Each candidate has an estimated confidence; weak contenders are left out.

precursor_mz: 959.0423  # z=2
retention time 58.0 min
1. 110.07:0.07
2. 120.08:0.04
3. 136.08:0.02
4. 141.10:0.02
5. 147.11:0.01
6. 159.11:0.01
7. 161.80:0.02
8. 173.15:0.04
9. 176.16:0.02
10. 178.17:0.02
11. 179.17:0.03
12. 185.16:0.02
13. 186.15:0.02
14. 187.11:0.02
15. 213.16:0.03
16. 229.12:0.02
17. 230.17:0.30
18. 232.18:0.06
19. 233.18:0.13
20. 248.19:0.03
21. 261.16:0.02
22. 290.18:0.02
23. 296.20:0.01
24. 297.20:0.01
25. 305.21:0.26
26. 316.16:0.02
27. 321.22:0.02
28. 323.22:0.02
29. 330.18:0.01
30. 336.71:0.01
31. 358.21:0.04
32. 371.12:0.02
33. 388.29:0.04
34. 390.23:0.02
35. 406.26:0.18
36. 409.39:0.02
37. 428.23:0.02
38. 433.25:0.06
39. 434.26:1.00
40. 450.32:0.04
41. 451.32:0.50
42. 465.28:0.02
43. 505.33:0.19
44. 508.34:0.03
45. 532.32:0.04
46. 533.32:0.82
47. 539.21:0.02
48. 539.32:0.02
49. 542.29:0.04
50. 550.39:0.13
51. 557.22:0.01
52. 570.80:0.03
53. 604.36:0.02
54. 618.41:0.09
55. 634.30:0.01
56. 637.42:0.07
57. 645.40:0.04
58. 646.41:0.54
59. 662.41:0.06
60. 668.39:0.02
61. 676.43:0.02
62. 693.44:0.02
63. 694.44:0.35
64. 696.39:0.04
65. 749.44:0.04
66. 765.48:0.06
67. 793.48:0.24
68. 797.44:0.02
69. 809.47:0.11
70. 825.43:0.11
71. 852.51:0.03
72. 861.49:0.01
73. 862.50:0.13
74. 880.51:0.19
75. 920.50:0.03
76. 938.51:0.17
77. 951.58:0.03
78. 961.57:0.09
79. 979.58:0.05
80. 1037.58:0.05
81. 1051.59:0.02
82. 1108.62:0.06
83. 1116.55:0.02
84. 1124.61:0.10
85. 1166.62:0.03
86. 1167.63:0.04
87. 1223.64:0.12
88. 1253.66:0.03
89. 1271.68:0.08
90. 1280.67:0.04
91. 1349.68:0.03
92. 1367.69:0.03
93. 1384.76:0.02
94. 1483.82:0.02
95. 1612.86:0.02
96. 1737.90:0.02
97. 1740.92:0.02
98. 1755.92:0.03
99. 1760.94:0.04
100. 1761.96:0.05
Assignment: [+304.2071]-EVIFSVEDGSVK[+304.2071] (near certain)
Modifications: a TMTpro tag on the N-terminus and a TMTpro tag on K12; Formula: C74[13C]14H143N15[15N]4O27; Calculated monoisotopic mass: 1916.0752 Da; Matched intensity: 75%; Bonds covered: 11 of 11; Protein match: Echinoderm microtubule-associated protein-like 2 (EML2, O95834); Location: 11-22; Organism: Homo sapiens
What each peak is: 120.08 -> immonium F, 159.11 -> int SV-CO, 185.16 -> int VI-CO, 187.11 -> int SV, 213.16 -> int VI, 229.12 -> int VE, 261.16 -> int IF, 305.21 -> cleaved tag, 406.26 -> a1, 434.26 -> b1, 451.32 -> y1, 505.33 -> a2, 533.32 -> b2, 550.39 -> y2, 618.41 -> a3, 637.42 -> y3, 646.41 -> b3, 676.43 -> y4-H2O, 694.44 -> y4, 765.48 -> a4, 793.48 -> b4, 809.47 -> y5, 852.51 -> a5, 862.50 -> b5-H2O, 880.51 -> b5, 920.50 -> y6-H2O, 938.51 -> y6, 951.58 -> a6, 961.57 -> b6-H2O, 979.58 -> b6, 1037.58 -> y7, 1108.62 -> b7, 1124.61 -> y8, 1223.64 -> b8, 1253.66 -> y9-H2O, 1271.68 -> y9, 1280.67 -> b9, 1349.68 -> b10-H2O, 1367.69 -> b10, 1384.76 -> y10, 1483.82 -> y11

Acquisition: The material is from Homo sapiens. The proteins were cleaved with trypsin. Mass spectrometer Q Exactive, fragmentation HCD.